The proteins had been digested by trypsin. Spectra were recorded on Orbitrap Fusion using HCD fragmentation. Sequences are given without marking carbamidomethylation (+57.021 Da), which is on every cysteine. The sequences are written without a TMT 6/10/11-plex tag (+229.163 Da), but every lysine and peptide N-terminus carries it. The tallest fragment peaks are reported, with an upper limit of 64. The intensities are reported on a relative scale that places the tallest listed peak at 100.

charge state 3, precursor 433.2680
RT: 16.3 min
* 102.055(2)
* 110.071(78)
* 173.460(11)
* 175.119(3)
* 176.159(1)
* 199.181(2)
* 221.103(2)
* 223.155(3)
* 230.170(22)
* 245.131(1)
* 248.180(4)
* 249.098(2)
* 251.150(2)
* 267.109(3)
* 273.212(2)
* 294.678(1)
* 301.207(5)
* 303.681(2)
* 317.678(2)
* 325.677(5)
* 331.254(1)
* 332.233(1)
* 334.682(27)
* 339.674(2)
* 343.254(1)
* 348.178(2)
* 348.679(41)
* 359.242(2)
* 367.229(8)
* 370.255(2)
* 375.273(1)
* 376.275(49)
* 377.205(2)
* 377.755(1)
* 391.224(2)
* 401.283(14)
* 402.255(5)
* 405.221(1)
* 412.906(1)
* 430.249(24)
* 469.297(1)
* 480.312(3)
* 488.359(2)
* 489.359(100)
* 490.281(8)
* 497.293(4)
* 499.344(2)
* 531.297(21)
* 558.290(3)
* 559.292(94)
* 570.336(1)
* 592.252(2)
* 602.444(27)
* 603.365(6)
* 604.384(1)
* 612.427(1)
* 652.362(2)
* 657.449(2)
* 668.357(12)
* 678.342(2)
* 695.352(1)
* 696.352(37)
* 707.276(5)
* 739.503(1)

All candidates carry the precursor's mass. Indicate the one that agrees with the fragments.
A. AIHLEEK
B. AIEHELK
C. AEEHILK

C, sequence AEEHILK. b and y ions matched in the spectrum: 3 for A, 4 for B and 11 for C.

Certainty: very high, 99%
Fragment assignments:
* 102.055 = imm(E)
* 110.071 = imm(H)
* 223.155 = int HI-CO
* 230.170 = intact tag
* 249.098 = int EH-H2O
* 251.150 = int HI
* 267.109 = int EH
* 273.212 = a1
* 301.207 = b1
* 339.674 = b4-H2O++
* 348.679 = b4++
* 370.255 = y4++
* 376.275 = y1
* 402.255 = a2
* 405.221 = b5++
* 430.249 = b2
* 489.359 = y2
* 531.297 = a3
* 559.292 = b3
* 602.444 = y3
* 668.357 = a4
* 678.342 = b4-H2O
* 696.352 = b4
* 739.503 = y4